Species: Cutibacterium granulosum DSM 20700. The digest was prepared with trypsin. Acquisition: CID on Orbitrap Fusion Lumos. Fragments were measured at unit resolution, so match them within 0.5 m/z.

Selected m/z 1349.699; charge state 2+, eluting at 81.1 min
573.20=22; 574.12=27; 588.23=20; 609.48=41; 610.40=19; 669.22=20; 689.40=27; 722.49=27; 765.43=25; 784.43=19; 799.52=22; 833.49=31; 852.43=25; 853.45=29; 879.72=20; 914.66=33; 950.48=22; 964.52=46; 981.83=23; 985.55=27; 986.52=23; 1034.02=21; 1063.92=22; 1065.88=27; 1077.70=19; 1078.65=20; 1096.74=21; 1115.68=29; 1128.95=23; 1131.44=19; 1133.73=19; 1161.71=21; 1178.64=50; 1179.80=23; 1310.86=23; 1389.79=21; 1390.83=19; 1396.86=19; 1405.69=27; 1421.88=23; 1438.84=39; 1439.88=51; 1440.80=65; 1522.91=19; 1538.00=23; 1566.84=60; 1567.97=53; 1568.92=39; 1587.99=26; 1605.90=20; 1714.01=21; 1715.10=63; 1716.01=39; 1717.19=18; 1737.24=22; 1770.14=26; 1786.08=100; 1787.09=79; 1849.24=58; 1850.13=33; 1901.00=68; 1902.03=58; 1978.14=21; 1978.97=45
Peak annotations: 609.48 -> y5 | 722.49 -> y6 | 964.52 -> y8 | 1077.70 -> y9 | 1178.64 -> y10 | 1438.84 -> y12 | 1566.84 -> y13 | 1714.01 -> y14 | 950.48 -> y16^2 | 1063.92 -> y18^2 | 573.20 -> b5 | 799.52 -> b7 | 914.66 -> b8 | 985.55 -> b9 | 1389.79 -> b12 | 1161.71 -> y10-NH3 | 669.22 -> b6-NH3 | 1115.68 -> b10-NH3 | 610.40 -> y5 M+1 | 1179.80 -> y10 M+1 | 1390.83 -> b12 M+1 | 1567.97 -> y13 M+1
Ranking:
1. LSNEELLDAFKEMTLIELSEFVK	99%
Modified residues: none | Formula: C122H196N26O40S | Calculated mass: 2697.3823 Da | Intensity explained: 32% | Source protein: Large ribosomal subunit protein bL12 (rplL, U1F873) | Species: Cutibacterium granulosum | Precursor neutral mass: 2697.383 Da